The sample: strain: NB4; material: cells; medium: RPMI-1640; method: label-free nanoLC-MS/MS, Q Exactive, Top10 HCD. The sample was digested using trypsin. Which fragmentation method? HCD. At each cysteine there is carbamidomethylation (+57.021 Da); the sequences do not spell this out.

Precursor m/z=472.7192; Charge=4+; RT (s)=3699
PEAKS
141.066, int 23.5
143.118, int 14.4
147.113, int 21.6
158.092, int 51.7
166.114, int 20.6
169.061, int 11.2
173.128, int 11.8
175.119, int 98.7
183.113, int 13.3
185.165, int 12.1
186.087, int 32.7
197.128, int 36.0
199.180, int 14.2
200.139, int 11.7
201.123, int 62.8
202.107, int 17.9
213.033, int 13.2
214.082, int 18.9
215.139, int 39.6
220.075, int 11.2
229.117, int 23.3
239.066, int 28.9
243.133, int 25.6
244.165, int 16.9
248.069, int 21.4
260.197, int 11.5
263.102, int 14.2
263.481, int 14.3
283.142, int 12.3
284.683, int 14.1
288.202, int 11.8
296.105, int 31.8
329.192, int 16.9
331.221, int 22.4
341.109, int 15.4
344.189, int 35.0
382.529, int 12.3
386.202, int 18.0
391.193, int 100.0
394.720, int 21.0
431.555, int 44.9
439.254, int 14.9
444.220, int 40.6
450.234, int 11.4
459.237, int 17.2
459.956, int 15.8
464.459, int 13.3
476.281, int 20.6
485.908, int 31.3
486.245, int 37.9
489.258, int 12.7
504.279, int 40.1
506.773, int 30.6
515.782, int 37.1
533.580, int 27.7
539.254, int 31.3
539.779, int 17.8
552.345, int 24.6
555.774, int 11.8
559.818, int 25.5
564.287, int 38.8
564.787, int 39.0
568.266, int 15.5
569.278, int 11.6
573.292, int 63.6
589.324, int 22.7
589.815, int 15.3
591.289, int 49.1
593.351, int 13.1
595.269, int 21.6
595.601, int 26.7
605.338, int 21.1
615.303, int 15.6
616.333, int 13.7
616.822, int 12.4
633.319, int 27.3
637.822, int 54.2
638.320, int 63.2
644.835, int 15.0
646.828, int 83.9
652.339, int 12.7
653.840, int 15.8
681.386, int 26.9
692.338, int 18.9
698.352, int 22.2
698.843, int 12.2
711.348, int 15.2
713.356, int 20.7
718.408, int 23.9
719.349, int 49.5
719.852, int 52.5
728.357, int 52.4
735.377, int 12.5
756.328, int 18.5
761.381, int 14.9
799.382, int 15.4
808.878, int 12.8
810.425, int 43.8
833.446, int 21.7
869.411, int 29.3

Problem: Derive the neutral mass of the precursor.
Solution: By the relation M = (m/z − 1.00728) × 4, M is 1886.848 Da.

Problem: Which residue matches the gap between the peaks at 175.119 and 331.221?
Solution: The spacing of 156.102 matches arginine (R), whose residue mass is 156.101.

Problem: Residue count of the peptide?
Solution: Length: 14 residues.

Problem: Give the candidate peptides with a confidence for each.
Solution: NASCYFDIEWRDRR
ID confidence: 0.99
Other candidates: none

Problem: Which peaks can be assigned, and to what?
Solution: {"175.119": "y1", "646.828": "y9^2", "573.292": "y8^2", "638.320": "y9-17^2", "201.123": "internal-DI-28", "637.822": "y9-18^2", "719.852": "y10-17^2", "728.357": "y10^2", "158.092": "a2", "719.349": "y10-18^2", "431.555": "y9^3", "215.139": "internal-IE-28", "564.787": "y8-17^2", "564.287": "y8-18^2", "486.245": "y10^3 isotope", "515.782": "y7^2", "344.189": "y7^3", "186.087": "b2", "539.254": "y11^3", "485.908": "y10^3", "506.773": "y7-18^2", "243.133": "internal-IE", "229.117": "internal-DI", "331.221": "y2", "248.069": "internal-SC", "394.720": "y5^2", "166.114": "y2^2", "386.202": "y5-17^2", "459.237": "y6^2", "568.266": "y12^3", "799.382": "y11-18^2", "263.481": "y5^3", "263.102": "internal-FD", "382.529": "y8^3", "450.234": "y6-18^2", "220.075": "internal-SC-28", "169.061": "b2-17"}

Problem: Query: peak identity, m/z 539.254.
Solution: Ion: y11^3. m/z: 539.254. Corresponds to the last 11 residues (CYFDIEWRDRR), charge 3+.

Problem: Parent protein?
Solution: Fascin (FSCN1, Q16658), residues 331 to 344.